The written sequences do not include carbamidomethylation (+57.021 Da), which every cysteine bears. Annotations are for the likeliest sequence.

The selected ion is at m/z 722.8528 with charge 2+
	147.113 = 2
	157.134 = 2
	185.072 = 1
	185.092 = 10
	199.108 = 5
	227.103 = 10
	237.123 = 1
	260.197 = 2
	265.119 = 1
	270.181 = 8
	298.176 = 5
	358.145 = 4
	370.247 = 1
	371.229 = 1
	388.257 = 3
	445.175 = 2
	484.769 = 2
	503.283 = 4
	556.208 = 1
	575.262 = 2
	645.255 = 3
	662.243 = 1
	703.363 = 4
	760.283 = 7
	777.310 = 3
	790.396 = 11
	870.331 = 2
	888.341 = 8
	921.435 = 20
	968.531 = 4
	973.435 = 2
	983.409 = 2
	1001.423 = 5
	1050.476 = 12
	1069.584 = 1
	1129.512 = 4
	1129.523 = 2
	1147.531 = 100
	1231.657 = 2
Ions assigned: y1 +K at 147.11, y2 +I at 260.20, y3 +Q at 388.26, y4 +D at 503.28, y6 +EA at 703.36, y7 +S at 790.40, y8 +M at 921.44, y9 +E at 1050.48, y10 +P at 1147.53, b2 +[+42.0106]-AA at 185.09, b3 +I at 298.18, y3-H2O at 370.25, y3-NH3 at 371.23, y10-H2O at 1129.52, a3 at 270.18, int PE-CO at 199.11, int PE at 227.10, int PEM at 358.15, int PEMS at 445.18, int PEMSEA at 645.26
Peptide call: [+42.0106]-AAIPEMSEADQIK - 0.99
Elemental formula: C61H101N15O23S | Calculated monoisotopic mass: 1443.6915 Da | Share of listed intensity explained: 80% | Bond coverage: 10 of 12 | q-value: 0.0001 | Organism: Trichoplusia ni | Order not fixed by the main ion series: A1-A2, E8-A9

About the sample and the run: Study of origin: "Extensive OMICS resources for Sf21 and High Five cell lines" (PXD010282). Species listed for the study: Spodoptera frugiperda and Trichoplusia ni. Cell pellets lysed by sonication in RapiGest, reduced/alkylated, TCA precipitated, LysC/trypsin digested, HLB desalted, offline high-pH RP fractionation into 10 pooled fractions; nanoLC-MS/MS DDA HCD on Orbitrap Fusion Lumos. The sample: strain: High Five; material: cells; extract: tryptic peptides, high pH reversed-phase prefractionated; method: MaxQuant Andromeda peak list, HCD FTMS. The protein sample was treated with trypsin for digestion. Fragment m/z values are singly charged equivalents where a charge could be assigned, and as recorded otherwise.